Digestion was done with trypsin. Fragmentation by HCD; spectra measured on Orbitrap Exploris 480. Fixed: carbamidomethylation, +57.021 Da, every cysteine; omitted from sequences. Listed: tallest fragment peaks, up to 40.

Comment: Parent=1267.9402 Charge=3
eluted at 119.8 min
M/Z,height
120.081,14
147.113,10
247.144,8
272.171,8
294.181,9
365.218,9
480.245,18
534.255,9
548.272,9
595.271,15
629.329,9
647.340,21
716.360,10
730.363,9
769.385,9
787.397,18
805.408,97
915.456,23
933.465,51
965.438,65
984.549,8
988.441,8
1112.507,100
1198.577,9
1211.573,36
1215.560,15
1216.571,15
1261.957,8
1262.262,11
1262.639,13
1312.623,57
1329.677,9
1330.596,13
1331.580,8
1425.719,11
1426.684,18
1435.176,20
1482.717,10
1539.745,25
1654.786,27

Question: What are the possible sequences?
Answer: VFADTLSAQPDALNTFNDNLDGGLTVFCPLDDAFK (confident, 99%)

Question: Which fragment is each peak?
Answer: y1 (147.113), y2 (294.181), y3 (365.218), y4 (480.245), y5 (595.271), y8 (965.438), y9 (1112.507), y10 (1211.573), y11 (1312.623), y13 (1482.717), y14 (1539.745), y15 (1654.786), y26^2 (1435.176), b2 (247.144), b5 (534.255), b6 (647.340), b8 (805.408), b9 (933.465), b13 (1329.677), b6-H2O (629.329), b7-H2O (716.360), b8-H2O (787.397), b9-H2O (915.456), b12-H2O (1198.577), b14-NH3 (1426.684), p-NH3^3 (1262.262), F immonium (120.081)